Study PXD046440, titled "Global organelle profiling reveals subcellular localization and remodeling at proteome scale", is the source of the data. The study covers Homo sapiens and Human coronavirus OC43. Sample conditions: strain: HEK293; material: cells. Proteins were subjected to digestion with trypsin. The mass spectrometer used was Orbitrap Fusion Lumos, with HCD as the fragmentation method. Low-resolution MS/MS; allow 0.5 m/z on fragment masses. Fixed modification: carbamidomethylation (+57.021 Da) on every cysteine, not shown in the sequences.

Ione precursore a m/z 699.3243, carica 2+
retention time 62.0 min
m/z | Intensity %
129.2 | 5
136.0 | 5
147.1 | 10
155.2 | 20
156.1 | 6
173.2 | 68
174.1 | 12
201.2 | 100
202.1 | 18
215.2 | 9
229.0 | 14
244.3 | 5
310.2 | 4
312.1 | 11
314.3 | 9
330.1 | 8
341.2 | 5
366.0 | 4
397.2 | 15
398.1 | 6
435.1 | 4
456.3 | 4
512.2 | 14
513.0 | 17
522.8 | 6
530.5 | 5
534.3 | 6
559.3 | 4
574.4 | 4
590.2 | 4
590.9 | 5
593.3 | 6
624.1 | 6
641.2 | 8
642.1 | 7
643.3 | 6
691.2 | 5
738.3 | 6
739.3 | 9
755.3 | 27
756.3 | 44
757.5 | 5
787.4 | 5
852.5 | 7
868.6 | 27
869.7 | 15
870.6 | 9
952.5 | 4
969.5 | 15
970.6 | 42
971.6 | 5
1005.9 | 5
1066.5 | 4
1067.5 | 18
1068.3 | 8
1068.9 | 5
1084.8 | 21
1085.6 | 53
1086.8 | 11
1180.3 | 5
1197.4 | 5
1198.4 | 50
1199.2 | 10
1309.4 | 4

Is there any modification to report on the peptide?
The answer is no.

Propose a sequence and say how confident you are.
AELDTLNEDSYK
P(correct): 99%

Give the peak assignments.
| m/z | ion |
|---|---|
| 147.1 | y1 |
| 310.2 | y2 |
| 397.2 | y3 |
| 641.2 | y5 |
| 755.3 | y6 |
| 868.6 | y7 |
| 969.5 | y8 |
| 1084.8 | y9 |
| 201.2 | b2 |
| 314.3 | b3 |
| 530.5 | b5 |
| 129.2 | y1-H2O |
| 738.3 | y6-NH3 |
| 952.5 | y8-NH3 |
| 1066.5 | y9-H2O |
| 1067.5 | y9-NH3 |
| 739.3 | b7-H2O |
| 173.2 | a2 |
| 512.2 | y4 or b5-H2O |
| 136.0 | Imm-Y |
| 869.7 | y7 isotope |
| 1068.3 | y9-NH3 isotope |

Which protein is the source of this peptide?
14-3-3 protein eta (YWHAH, Q04917, Homo sapiens), residues 206 to 217; number of other genes with the same peptide: 2.

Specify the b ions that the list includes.
b2, b3 and b5.

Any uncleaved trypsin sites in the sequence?
There are none.

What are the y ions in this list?
y1, y2, y3, y5, y6, y7, y8 and y9.